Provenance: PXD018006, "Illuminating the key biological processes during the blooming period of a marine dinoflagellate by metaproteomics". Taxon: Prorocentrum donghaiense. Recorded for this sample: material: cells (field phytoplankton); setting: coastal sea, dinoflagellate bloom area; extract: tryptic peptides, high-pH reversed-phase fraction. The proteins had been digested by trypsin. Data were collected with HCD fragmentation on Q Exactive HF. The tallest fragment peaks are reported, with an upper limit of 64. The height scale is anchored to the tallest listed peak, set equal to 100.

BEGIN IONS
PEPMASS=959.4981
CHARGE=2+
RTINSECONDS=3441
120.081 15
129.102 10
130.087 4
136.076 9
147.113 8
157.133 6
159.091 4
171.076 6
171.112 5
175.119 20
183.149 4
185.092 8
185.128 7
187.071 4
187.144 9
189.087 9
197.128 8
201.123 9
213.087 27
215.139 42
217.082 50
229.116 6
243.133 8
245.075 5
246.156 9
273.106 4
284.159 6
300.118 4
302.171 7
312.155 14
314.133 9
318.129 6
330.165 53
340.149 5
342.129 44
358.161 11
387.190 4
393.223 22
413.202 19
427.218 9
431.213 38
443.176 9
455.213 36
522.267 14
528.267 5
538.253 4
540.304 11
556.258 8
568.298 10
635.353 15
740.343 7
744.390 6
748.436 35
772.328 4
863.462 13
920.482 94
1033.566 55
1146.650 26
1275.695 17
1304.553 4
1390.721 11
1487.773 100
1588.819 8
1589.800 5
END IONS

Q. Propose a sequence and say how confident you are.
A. {"TDITPDELLGDILEFAR": "confident, 99%"}

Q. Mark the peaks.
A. y1 175.119, y2 246.156, y3 393.223, y4 522.267, y5 635.353, y6 748.436, y7 863.462, y8 920.482, y9 1033.566, y10 1146.650, y11 1275.695, y12 1390.721, y13 1487.773, y13^2 744.390, y14 1588.819, b2 217.082, b3 330.165, b4 431.213, b5 528.267, b7 772.328, b3-18 312.155, b4-18 413.202, a2 189.087, a3 302.171, int LG 171.112, int PD-28 185.092, int IT-28 187.144, int IT-18 197.128, int DI-28 201.123, int PD 213.087, int IT 215.139, int DI 229.116, int EL 243.133, int DE 245.075, int TPD 314.133, int DEL-18 340.149, int PDE 342.129, int DEL 358.161, int DITP 427.218, int TPDE 443.176, int PDEL 455.213, int PDELL 568.298, imm(F) 120.081

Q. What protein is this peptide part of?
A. PUM-HD domain-containing protein (PCOR1329_LOCUS2789, A0ABN9PGJ8, Prorocentrum cordatum), residues 258 to 274.

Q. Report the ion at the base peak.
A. The ion y13 gives the peak at m/z 1487.773; it corresponds to the last 13 residues (PDELLGDILEFAR), charge 1+.

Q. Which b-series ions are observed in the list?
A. b2, b3, b4, b5 and b7.

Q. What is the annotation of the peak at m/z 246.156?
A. The identity of the m/z 246.156 peak is y2: the last 2 residues (AR), charge 1+.